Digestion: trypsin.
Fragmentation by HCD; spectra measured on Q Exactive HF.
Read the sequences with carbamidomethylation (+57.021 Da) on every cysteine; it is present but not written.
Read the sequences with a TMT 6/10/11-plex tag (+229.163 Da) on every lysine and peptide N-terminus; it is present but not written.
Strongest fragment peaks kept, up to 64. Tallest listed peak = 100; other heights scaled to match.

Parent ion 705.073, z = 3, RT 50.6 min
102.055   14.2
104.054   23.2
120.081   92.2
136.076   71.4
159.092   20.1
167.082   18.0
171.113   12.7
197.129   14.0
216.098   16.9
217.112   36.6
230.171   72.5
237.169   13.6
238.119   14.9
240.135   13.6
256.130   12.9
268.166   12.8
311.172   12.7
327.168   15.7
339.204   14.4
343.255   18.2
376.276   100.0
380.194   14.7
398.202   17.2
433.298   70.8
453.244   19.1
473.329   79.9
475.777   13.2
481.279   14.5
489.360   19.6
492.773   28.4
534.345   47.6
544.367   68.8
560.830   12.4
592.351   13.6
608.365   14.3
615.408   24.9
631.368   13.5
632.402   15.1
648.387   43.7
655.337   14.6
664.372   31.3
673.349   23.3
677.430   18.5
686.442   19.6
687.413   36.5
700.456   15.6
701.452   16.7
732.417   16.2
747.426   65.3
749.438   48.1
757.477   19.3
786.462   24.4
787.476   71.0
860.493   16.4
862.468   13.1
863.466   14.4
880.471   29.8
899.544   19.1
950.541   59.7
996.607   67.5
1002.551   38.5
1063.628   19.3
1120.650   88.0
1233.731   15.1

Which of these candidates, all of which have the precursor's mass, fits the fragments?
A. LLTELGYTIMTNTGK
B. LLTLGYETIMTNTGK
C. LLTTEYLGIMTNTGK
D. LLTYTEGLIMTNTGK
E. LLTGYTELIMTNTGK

Candidate C: LLTTEYLGIMTNTGK. Matched b and y ions by option: 10 for A, 9 for B, 12 for C, 10 for D and 9 for E.

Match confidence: secure
Assigned peaks: y1 376.276, b8 1120.650, intact tag 230.171, imm Y 136.076, b5 787.476, y2 433.298, b6 950.541, y5 749.438, y3 534.345, y4 648.387, y6 880.471, imm M 104.054, b7 1063.628, b1 343.255, y5-NH3 732.417, b9 1233.731, y6-H2O+i 863.466, imm E 102.055, y4-NH3 631.368, y6-H2O 862.468